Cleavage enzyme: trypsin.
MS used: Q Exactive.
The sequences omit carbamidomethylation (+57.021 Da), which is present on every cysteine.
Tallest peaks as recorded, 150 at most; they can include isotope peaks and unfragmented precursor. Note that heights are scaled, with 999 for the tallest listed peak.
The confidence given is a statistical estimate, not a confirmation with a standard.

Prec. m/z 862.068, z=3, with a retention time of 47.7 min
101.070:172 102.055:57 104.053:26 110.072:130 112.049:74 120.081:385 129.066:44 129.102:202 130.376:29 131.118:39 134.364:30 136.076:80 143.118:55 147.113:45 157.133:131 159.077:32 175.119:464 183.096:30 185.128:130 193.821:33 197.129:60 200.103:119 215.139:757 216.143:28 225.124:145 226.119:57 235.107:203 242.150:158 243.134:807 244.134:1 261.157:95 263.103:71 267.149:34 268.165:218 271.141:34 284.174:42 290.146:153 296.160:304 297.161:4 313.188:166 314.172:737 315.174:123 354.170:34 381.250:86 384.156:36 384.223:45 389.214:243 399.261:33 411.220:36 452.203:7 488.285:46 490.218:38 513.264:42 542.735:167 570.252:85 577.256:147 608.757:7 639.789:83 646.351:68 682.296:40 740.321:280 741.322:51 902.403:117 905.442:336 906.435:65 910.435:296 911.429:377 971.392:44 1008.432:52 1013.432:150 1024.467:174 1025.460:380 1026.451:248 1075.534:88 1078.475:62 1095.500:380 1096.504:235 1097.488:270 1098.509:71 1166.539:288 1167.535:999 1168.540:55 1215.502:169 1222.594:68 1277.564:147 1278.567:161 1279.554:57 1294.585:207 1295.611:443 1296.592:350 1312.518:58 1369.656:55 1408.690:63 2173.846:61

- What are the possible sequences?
  LEDKDM(ox)HQAMFFGLGSDGTVGANK (confidence 98%)

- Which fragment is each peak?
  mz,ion
147.113,y1
261.157,y2
389.214,y4
488.285,y5
646.351,y7
905.442,y10
1075.534,y12
1222.594,y13
1369.656,y14
243.134,b2
1013.432,b8
542.735,b9++
1215.502,b10
1098.509,b20++
129.102,y1-H2O
910.435,y18-NH3++
225.124,b2-H2O
215.139,a2
101.070,Imm-Q
102.055,Imm-E
104.053,Imm-M
110.072,Imm-H
120.081,Imm-F
216.143,a2 M+1
Probably mixed in: ELAIQAANGIYSAEDR (2+, m/z 860.93): y1 175.119, y2 290.146, b3 314.172, y5 577.256, y6 740.321, y9 1024.467, y10 1095.500, y11 1166.539